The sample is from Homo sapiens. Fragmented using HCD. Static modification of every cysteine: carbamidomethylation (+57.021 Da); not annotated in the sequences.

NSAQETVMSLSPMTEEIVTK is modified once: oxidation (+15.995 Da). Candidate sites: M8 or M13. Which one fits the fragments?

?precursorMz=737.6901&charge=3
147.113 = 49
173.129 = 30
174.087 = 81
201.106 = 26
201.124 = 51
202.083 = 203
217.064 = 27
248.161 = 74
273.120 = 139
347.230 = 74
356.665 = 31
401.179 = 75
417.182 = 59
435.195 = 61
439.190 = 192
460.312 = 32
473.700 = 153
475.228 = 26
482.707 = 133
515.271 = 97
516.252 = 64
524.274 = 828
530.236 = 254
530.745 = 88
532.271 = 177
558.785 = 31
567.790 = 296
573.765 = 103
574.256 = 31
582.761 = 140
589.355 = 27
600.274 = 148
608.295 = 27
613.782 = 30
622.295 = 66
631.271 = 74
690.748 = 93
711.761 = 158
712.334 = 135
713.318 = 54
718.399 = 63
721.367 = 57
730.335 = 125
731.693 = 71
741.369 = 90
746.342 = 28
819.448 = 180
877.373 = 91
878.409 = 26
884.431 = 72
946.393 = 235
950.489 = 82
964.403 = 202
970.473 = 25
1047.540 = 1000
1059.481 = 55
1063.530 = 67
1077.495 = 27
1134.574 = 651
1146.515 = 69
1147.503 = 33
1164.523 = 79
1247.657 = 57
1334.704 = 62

Ion(s) y(9)++ at 524.274, y(9) at 1047.540 and y(10) at 1134.574: match for M8, no match for M13. The modification is on M8: NSAQETVM[Oxidation]SLSPMTEEIVTK.

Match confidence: firm
Fragment matches: 147.11: y(1), 173.13: int. TV-CO, 174.09: a(2), 201.12: int. TV, 202.08: b(2), 248.16: y(2), 273.12: b(3), 347.23: y(3), 401.18: b(4), 417.18: int. SPMT, 435.20: int. TVM[Oxidation]S, 460.31: y(4), 515.27: y(9)-H2O++, 524.27: y(9)++, 558.79: y(10)-H2O++, 567.79: y(10)++, 589.36: y(5), 631.27: b(6), 712.33: b(7)-H2O, 713.32: b(7)-NH3, 718.40: y(6), 730.34: b(7), 731.69: p-H2O+++, 741.37: y(13)++, 819.45: y(7), 877.37: b(8), 946.39: b(9)-H2O, 950.49: y(8), 964.40: b(9), 1047.54: y(9), 1059.48: b(10)-H2O, 1077.50: b(10), 1134.57: y(10), 1146.52: b(11)-H2O, 1147.50: b(11)-NH3, 1164.52: b(11), 1247.66: y(11)